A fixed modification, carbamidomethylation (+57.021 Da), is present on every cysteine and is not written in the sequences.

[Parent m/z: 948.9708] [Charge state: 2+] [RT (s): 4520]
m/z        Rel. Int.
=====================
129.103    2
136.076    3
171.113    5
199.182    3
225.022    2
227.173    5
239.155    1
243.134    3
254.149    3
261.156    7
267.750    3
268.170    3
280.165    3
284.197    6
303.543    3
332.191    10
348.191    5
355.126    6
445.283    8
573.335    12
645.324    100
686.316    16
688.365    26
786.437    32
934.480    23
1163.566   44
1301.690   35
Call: VALYDTANDFVDGALAGGK
Chance of being right: 0.90
Molecular formula: C84H129N21O29
Calculated monoisotopic mass: 1895.9265 Da
Precursor mass error: +0.3 ppm
Explained intensity: 61%
Bonds covered: 8 of 18
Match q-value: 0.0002
Protein match: Prostaglandin E synthase 2 (CHLRE_07g319100v5, A0A2K3DIW8)
Residues: 319-337
Protein's organism: Chlamydomonas reinhardtii
Measured neutral mass: 1895.927 Da
Stretches of unproven order: V1-A2, Y4-A7, N8-V11, G13-A14, G17-K19
Identified fragments:
y1-18: 129.103
imm. Y: 136.076
b2: 171.113
y3: 261.156
b3: 284.197
y4: 332.191
int(ALY): 348.191
y5: 445.283
y7: 573.335
b6-18: 645.324
y8: 688.365
y12: 1163.566

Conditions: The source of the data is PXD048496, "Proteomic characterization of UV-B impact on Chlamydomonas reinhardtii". This sample is of Chlamydomonas reinhardtii origin. Sample conditions: material: cells, membrane-enriched pellet; treatment: UV-B; time: 16 h; medium: High Salt Medium. Protein cleavage by trypsin. The measurements were made on Q Exactive HF.